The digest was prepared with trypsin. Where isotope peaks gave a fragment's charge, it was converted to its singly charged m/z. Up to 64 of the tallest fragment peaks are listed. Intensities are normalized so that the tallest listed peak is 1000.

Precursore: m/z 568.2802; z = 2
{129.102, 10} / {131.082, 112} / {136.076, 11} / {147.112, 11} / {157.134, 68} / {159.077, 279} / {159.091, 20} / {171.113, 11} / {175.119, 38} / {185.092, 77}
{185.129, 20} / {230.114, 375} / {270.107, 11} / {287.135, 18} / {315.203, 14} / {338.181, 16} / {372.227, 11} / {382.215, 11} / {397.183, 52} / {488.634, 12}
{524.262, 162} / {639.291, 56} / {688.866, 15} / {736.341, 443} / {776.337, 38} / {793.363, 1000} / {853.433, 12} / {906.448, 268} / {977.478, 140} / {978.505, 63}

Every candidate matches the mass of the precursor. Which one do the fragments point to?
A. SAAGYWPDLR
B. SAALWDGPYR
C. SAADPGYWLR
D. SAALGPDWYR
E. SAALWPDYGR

Option: D; peptide: SAALGPDWYR.

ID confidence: very high, 99%
Labelled peaks: 175.119 (y1), 338.181 (y2), 524.262 (y3), 639.291 (y4), 736.341 (y5), 793.363 (y6), 397.183 (y6^2), 906.448 (y7), 977.478 (y8), 159.077 (b2), 230.114 (b3), 776.337 (y6-NH3), 131.082 (a2), 157.134 (int. AL-CO), 171.113 (int. LG), 185.129 (int. AL), 270.107 (int. GPD), 136.076 (imm(Y)), 159.091 (imm(W))